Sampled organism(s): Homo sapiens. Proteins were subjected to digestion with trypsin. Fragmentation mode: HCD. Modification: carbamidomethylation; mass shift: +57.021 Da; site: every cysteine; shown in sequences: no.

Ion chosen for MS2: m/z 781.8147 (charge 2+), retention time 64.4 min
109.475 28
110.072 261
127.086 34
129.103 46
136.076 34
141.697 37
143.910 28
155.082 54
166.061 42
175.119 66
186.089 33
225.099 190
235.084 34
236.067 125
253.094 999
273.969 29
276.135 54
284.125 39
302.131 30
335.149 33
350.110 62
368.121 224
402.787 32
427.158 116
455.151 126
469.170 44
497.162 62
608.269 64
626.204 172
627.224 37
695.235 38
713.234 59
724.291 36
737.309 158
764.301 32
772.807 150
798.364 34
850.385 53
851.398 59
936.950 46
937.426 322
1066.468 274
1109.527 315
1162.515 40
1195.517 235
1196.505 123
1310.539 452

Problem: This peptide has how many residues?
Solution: Number of residues: 12.

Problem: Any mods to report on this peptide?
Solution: Yes, the peptide has deamidation on N1.

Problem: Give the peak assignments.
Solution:
175.119  y1
335.149  y2
608.269  y4
737.309  y5
850.385  y6
937.426  y7
1066.468  y8
1195.517  y9
1310.539  y10
724.291  y11^2
253.094  b2
368.121  b3
497.162  b4
626.204  b5
713.234  b6
235.084  b2-18
236.067  b2-17
350.110  b3-18
695.235  b6-18
225.099  a2
469.170  a4
772.807  p-18^2
110.072  imm(H)

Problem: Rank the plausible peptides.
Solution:
1. N(+0.98)HDEESLECLCR, near certain

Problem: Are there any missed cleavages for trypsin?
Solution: No, none.

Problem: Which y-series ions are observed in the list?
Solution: y1, y2, y4, y5, y6, y7, y8, y9, y10 and y11.

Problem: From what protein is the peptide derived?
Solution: Eukaryotic translation initiation factor 4 gamma 3 (EIF4G3, O43432), residues 920 to 931; number of other genes with the same peptide: 1.

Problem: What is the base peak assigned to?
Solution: You are looking at b2 at m/z 253.094, which corresponds to the first 2 residues (NH), charge 1+.